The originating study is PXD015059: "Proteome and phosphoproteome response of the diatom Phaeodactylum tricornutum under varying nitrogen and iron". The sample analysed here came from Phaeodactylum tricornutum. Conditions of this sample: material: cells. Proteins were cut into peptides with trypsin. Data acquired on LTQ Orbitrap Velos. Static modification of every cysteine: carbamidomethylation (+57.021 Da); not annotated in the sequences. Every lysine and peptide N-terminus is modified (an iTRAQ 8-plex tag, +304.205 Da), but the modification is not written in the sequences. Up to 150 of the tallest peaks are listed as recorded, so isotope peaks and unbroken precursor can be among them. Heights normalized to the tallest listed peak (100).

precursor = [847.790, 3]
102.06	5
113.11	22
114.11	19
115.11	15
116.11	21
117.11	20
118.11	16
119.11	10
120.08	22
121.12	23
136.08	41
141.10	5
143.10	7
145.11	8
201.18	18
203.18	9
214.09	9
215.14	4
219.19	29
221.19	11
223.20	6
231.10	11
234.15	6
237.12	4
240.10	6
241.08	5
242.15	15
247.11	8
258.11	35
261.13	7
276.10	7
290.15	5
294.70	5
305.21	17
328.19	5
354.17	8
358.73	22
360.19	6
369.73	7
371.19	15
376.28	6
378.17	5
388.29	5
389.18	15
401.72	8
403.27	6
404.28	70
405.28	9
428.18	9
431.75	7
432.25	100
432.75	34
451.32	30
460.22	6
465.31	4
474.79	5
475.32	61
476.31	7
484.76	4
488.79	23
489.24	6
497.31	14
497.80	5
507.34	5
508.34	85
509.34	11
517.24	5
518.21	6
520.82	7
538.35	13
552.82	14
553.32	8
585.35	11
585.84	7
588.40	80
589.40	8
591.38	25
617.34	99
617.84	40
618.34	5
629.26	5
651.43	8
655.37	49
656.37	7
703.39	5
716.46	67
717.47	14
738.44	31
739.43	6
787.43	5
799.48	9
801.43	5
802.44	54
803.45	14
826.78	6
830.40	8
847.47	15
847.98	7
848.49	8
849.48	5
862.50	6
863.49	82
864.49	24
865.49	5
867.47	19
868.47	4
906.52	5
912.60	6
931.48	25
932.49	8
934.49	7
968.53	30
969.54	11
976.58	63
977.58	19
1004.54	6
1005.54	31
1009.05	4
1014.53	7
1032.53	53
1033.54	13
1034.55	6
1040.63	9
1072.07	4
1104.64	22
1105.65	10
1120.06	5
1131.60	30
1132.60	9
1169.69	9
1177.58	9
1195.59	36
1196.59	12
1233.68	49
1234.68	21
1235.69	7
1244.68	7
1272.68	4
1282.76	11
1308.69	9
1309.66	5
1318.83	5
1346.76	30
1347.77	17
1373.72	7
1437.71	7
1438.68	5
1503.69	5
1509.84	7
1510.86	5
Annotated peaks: y1 +K at 451.32, y2 +G at 508.34, y3 +M(ox) at 655.37, y3^2 at 328.19, y4 +F at 802.44, y4^2 at 401.72, y5 +E at 931.48, y6 +T at 1032.53, y7 +Y at 1195.59, y8 +L at 1308.69, y9 +E at 1437.71, b1 +V at 404.28, b2 +A at 475.32, b3 +I at 588.40, b4 +Q at 716.46, b5 +M(ox) at 863.49, b6 +L at 976.58, b7 +Q at 1104.64, b8 +E at 1233.68, b9 +L at 1346.76, y3-CH4SO at 591.38, y4-CH4SO at 738.44, y6-CH4SO at 968.53, y7-CH4SO at 1131.60, y7-H2O at 1177.58, y8-CH4SO at 1244.68, y9-CH4SO at 1373.72, b7-CH4SO at 1040.63, b9-CH4SO at 1282.76, TE internal at 231.10, IQ internal at 242.15, QE internal at 258.11, M(ox)L internal at 261.13, QM(ox) internal at 276.10, LQE internal at 371.19, TEF internal at 378.17, IQM(ox) internal at 389.18, AIQM(ox) internal at 460.22, QM(ox)LQ internal at 517.24, imm(E) at 102.06, imm(Y) at 136.08, whole tag at 305.21, reporter ion at 113.11, reporter ion at 114.11, reporter ion at 115.11, reporter ion at 116.11, reporter ion at 117.11, reporter ion at 118.11, reporter ion at 119.11, reporter ion at 121.12, b1 isotope at 405.28, y2 isotope at 509.34, b4 isotope at 717.47, y4 isotope at 803.45, b5 isotope at 864.49, b5 2nd isotope at 865.49, y5 isotope at 932.49, y6-CH4SO isotope at 969.54, b6 isotope at 977.58, y6 isotope at 1033.54, y6 2nd isotope at 1034.55, b7 isotope at 1105.65, y7-CH4SO isotope at 1132.60, y7 isotope at 1196.59, b8 isotope at 1234.68, b8 2nd isotope at 1235.69, b9 isotope at 1347.77
Interpretation: VAIQM(ox)LQELYTEFM(ox)GK
Posterior probability: 99%
Modified residues: oxidation on M5 and oxidation on M14
Chemical formula: C100[13C]14H185N25[15N]2O33S2
Explained intensity: 63%
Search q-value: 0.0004
Protein: V-SNARE coiled-coil homology domain-containing protein (PTTT1_LOCUS37370, A0A8J9X618)
Species: Phaeodactylum tricornutum
Observed mass: 2540.348 Da
Order taken from the database: none